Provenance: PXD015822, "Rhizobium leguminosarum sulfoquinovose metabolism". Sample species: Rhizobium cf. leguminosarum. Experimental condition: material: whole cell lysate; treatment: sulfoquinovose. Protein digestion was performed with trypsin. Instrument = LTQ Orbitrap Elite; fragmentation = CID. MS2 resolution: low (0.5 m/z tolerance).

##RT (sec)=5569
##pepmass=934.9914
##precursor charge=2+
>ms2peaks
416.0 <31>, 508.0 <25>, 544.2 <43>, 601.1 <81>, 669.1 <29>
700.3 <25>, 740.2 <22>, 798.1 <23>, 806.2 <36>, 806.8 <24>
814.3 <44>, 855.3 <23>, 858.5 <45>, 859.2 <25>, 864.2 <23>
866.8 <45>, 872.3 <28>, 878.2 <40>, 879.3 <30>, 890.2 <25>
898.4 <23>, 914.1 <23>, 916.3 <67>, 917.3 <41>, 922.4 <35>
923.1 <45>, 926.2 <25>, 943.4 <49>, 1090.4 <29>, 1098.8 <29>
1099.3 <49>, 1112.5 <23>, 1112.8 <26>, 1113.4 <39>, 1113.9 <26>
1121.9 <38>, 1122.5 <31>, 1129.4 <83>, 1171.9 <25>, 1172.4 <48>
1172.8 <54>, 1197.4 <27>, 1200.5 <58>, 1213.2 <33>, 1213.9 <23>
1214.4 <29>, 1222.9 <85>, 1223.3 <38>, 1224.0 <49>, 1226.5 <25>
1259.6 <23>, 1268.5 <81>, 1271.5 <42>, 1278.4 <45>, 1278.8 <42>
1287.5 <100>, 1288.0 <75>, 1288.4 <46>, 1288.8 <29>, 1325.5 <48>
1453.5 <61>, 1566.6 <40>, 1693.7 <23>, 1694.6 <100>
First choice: AWIGAVAAWENVGQLQR
Assignment confidence: 99%
Other contenders: nothing close
Modified residues: none; Chemical formula: C85H129N25O23; Calculated mass: 1867.9693 Da; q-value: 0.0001; Precursor neutral mass: 1867.968 Da
Ion assignments: {"416.0": "y3", "544.2": "y4", "601.1": "y5", "700.3": "y6", "814.3": "y7", "943.4": "y8", "1129.4": "y9", "1200.5": "y10", "1271.5": "y11", "806.2": "y15²⁺", "669.1": "b7", "740.2": "b8", "1268.5": "b12", "1325.5": "b13", "1453.5": "b14", "1566.6": "b15", "1694.6": "b16"}